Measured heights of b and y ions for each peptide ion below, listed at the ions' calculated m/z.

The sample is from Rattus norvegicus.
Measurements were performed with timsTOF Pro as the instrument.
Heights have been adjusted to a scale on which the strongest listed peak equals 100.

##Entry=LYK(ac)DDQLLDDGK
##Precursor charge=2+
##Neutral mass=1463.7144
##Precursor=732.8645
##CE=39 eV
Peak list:
(277.155 : 56) [b2]
(319.161 : 73) [y3]
(434.188 : 100) [y4]
(447.260 : 40) [b3]
(547.272 : 73) [y5]
(660.356 : 30) [y6]
(677.314 : 73) [b5]
(788.415 : 53) [y7]
(805.373 : 38) [b6]
(903.442 : 33) [y8]
(918.457 : 24) [b7]
(1018.469 : 63) [y9]
(1188.574 : 38) [y10]
(1261.595 : 53) [b10]
$$$$

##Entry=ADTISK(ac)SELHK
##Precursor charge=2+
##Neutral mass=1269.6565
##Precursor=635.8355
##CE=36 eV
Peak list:
(284.172 : 73) [y2]
(288.119 : 59) [b3]
(397.256 : 51) [y3]
(401.203 : 36) [b4]
(526.298 : 40) [y4]
(613.330 : 25) [y5]
(783.436 : 72) [y6]
(870.468 : 100) [y7]
(874.415 : 15) [b8]
(983.552 : 26) [y8]
(987.499 : 31) [b9]
(1084.600 : 48) [y9]
(1124.558 : 34) [b10]
$$$$

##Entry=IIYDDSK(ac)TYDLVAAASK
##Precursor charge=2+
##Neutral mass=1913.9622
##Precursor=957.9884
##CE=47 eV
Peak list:
(234.145 : 55) [y2]
(305.182 : 60) [y3]
(376.219 : 49) [y4]
(447.256 : 63) [y5]
(505.266 : 58) [b4]
(546.325 : 42) [y6]
(620.293 : 21) [b5]
(659.409 : 100) [y7]
(707.325 : 26) [b6]
(774.436 : 56) [y8]
(877.430 : 53) [b7]
(937.499 : 61) [y9]
(978.478 : 69) [b8]
(1038.547 : 55) [y10]
(1141.541 : 24) [b9]
(1208.652 : 43) [y11]
(1256.568 : 35) [b10]
(1295.684 : 8) [y12]
(1410.711 : 33) [y13]
(1525.738 : 23) [y14]
(1688.801 : 9) [y15]
$$$$

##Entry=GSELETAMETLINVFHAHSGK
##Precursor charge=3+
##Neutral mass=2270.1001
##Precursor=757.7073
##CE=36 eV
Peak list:
(274.103 : 95) [b3]
(387.187 : 78) [b4]
(498.754 : 65) [y9²⁺]
(499.262 : 100) [y5]
(516.230 : 75) [b5]
(617.278 : 32) [b6]
(636.321 : 46) [y6]
(662.362 : 42) [y12²⁺]
(688.315 : 38) [b7]
(726.883 : 11) [y13²⁺]
(783.390 : 65) [y7]
(792.404 : 80) [y14²⁺]
(819.355 : 10) [b8]
(878.446 : 93) [y16²⁺]
(882.458 : 39) [y8]
(942.967 : 66) [y17²⁺]
(948.398 : 42) [b9]
(990.978 : 84) [b18²⁺]
(996.501 : 62) [y9]
(999.509 : 63) [y18²⁺]
(1064.031 : 72) [y19²⁺]
(1109.585 : 43) [y10]
$$$$

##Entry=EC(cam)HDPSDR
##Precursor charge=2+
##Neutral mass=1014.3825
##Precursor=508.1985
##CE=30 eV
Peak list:
(427.139 : 44) [b3]
(474.231 : 100) [y4]
(542.166 : 40) [b4]
(589.258 : 28) [y5]
(726.317 : 46) [y6]
(841.278 : 20) [b7]
$$$$

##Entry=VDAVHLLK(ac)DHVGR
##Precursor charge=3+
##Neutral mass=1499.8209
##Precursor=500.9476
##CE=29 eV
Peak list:
(215.103 : 52) [b2]
(286.140 : 22) [b3]
(331.209 : 52) [y3]
(468.268 : 32) [y4]
(490.288 : 91) [y8²⁺]
(522.267 : 30) [b5]
(558.817 : 83) [y9²⁺]
(583.295 : 19) [y5]
(585.817 : 43) [b10²⁺]
(608.352 : 54) [y10²⁺]
(635.351 : 46) [b6]
(643.870 : 51) [y11²⁺]
(701.383 : 34) [y12²⁺]
(748.435 : 32) [b7]
(753.400 : 36) [y6]
(866.484 : 100) [y7]
(918.541 : 40) [b8]
(979.568 : 19) [y8]
(1116.627 : 25) [y9]
(1170.627 : 27) [b10]
$$$$

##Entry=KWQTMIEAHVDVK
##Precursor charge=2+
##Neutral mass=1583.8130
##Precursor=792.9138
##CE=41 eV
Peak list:
(246.181 : 45) [y2]
(315.182 : 65) [b2]
(361.208 : 44) [y3]
(443.240 : 100) [b3]
(460.277 : 81) [y4]
(597.336 : 72) [y5]
(668.373 : 16) [y6]
(675.328 : 30) [b5]
(797.415 : 28) [y7]
(910.499 : 40) [y8]
(988.492 : 35) [b8]
(1041.540 : 12) [y9]
(1125.551 : 31) [b9]
(1142.587 : 33) [y10]
(1270.646 : 15) [y11]
(1456.725 : 31) [y12]
$$$$